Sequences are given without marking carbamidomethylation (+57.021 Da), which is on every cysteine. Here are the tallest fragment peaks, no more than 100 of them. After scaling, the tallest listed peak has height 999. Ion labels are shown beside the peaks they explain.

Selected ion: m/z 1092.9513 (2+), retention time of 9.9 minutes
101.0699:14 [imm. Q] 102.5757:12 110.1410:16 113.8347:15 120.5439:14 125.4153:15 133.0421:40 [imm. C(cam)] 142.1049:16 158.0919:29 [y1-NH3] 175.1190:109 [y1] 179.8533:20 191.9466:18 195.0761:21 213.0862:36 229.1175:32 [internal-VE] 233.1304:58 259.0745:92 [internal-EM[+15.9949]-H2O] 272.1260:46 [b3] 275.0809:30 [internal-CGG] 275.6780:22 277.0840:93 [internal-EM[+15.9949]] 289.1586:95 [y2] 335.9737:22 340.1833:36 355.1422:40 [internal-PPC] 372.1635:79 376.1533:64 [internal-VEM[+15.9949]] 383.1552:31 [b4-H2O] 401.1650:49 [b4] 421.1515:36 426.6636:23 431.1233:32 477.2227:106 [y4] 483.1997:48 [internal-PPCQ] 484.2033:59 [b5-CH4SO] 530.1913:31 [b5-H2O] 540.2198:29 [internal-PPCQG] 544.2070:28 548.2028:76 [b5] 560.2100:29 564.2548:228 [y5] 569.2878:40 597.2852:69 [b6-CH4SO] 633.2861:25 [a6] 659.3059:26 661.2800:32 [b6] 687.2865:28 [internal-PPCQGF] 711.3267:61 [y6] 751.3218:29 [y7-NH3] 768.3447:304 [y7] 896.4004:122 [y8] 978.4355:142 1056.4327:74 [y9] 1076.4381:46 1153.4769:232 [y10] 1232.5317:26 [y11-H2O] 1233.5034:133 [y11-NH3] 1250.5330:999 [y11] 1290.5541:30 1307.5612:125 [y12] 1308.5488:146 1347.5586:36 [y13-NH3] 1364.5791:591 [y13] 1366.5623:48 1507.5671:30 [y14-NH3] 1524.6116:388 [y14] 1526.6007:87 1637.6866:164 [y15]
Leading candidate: GDVEM[+15.9949]LCGGPPCQGFSGMNR
Reliability: 99%
Other candidates: none in contention
Mods: oxidation on M5 | Calculated monoisotopic mass: 2183.8857 Da | Cleavages seen: 16 of 19 | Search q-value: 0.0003

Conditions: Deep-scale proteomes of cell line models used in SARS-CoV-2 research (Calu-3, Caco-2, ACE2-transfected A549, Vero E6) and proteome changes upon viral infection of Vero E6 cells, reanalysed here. Cleaved with trypsin. Note that the instrument was Orbitrap Fusion Lumos.